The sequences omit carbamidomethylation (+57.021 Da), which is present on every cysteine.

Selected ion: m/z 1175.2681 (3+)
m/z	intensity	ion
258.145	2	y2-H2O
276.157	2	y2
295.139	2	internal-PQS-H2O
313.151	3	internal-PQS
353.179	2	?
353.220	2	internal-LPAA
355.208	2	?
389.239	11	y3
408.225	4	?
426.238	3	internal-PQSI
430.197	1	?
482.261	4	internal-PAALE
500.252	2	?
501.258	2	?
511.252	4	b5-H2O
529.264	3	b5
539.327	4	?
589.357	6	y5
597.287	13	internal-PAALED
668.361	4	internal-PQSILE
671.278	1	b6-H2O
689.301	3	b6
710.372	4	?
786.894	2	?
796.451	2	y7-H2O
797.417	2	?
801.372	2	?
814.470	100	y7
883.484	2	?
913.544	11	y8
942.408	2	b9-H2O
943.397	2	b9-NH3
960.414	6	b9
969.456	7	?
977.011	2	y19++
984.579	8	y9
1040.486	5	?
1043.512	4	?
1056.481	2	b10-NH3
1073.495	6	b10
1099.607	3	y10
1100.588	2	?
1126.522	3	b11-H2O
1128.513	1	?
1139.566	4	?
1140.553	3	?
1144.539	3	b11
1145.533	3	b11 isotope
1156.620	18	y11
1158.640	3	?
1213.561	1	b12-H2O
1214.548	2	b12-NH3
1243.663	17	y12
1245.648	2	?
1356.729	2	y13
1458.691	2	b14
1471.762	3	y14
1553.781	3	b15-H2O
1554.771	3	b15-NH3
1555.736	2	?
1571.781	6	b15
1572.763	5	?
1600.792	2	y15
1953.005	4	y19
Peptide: EATNLCN[Deamidated]GVLASLNLPAALEDLSGDAVPQSILEK
Assignment confidence: highly likely, 95%
Chemical formula: C151H251N39O55S | Calculated mass: 3522.7763 Da | Matched intensity: 81% | Cleavages seen: 19 of 33 | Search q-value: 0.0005 | Protein: Programmed cell death 6-interacting protein (pdcd6ip, A0A8M2B6D5) | Residues: 389-422 | Neutral mass: 3522.782 Da | Order taken from the database: E1-L5, N7-V9, S12-N14, P16-L19, P28-Q29, S30-I31, E33-K34

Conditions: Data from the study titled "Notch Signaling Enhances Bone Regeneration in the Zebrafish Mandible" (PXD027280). The sample is from Danio rerio. The sample: material: regenerating mandible tissue. Proteolytic enzyme: trypsin. MS/MS acquired on Q Exactive HF. Fragments with a clear isotope pattern were recalculated as singly charged ions.